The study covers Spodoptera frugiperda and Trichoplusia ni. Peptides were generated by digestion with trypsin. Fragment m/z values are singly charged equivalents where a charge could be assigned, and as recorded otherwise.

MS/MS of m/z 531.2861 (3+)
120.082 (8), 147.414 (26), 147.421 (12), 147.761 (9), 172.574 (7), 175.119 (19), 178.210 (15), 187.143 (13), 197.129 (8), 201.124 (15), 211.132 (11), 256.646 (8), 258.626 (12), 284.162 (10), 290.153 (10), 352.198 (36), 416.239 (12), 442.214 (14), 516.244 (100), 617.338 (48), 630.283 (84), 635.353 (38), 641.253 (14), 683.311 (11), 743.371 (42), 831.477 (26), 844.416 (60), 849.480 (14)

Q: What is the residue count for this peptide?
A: The peptide is 14 residues long.

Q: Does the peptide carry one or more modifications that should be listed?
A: No, there is none to report.

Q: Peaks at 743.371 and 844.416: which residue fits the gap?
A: The distance between the peaks is 101.045, which fits the residue mass of threonine (T), 101.048.

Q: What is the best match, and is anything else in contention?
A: HITPVSLTLNPEDR
Confidence: 99%

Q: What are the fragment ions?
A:
m/z 175.119: y1
m/z 516.244: y4
m/z 258.626: y4^2
m/z 630.283: y5
m/z 743.371: y6
m/z 844.416: y7
m/z 352.198: b3
m/z 635.353: b6
m/z 849.480: b8
m/z 617.338: b6-18
m/z 831.477: b8-18
m/z 416.239: b8-18^2
m/z 197.129: int(PV)
m/z 201.124: int(SL)
m/z 284.162: int(PVS)

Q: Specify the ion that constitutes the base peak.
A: The ion y4 gives the peak at m/z 516.244; it corresponds to the last 4 residues (PEDR), charge 1+.

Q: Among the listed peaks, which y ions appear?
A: y1, y4, y5, y6 and y7.

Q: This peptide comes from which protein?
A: Uncharacterized protein LOC118280365 (LOC118280365, A0A9R0F2H4, Spodoptera frugiperda), residues 887 to 900; the same sequence is also encoded elsewhere (other genes: 2).

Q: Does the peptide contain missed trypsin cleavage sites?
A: No missed sites.